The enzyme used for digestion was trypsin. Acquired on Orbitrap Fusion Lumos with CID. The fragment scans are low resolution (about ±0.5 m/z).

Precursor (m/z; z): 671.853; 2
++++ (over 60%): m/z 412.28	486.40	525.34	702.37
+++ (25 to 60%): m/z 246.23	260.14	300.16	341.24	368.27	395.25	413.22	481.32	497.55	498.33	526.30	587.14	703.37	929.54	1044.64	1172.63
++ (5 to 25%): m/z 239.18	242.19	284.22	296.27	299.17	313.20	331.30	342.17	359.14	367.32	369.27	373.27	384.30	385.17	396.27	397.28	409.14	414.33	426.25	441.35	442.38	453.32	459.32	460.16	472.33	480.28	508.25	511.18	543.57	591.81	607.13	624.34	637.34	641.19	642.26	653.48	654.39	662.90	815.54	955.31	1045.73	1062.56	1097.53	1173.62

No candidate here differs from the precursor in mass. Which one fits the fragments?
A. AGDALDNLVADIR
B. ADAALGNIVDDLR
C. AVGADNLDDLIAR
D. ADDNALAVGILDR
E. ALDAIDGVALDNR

The answer is C, AVGADNLDDLIAR. Per candidate, the matched b and y ions number 1 for A, 3 for B, 13 for C, 0 for D and 2 for E.

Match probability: 99%
What each peak is:
702.37	y(6)
341.24	y(3)-H2O
1044.64	y(9)
929.54	y(8)
587.14	y(11) 2+
1172.63	y(11)
703.37	y(6) isotope
246.23	y(2)
815.54	y(7)
1045.73	y(9) isotope
472.33	y(4)
1173.62	y(11) isotope
511.18	b(6)-NH3
624.34	b(7)-NH3
1097.53	b(11)
662.90	precursor-H2O 2+
359.14	y(3)
299.17	b(4)